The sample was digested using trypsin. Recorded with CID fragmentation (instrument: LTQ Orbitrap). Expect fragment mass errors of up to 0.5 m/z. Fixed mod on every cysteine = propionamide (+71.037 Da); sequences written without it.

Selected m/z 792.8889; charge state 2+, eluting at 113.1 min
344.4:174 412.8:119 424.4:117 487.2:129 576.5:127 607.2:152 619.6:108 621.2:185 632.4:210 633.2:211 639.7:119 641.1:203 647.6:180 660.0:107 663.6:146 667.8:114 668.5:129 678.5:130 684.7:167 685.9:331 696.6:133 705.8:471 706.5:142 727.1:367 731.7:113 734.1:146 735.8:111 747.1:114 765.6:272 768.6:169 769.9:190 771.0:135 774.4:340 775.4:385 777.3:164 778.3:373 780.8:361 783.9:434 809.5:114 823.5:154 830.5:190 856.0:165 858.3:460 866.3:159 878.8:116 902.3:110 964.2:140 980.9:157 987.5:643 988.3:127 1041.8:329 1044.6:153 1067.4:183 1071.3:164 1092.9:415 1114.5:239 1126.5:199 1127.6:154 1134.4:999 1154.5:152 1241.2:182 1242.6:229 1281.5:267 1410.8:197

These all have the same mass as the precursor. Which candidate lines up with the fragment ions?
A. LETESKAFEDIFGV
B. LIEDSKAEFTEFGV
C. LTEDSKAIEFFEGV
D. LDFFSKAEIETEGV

LTEDSKAIEFFEGV, listed as C.

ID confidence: 99%
Peak identities: 621.2 is y11(2+); 685.9 is y12(2+); 705.8 is b12(2+); 727.1 is y6; 783.9 is parent-18(2+); 858.3 is b8; 987.5 is b9; 988.3 is b9+i; 1126.5 is y10; 1127.6 is y10+i; 1134.4 is b10; 1281.5 is b11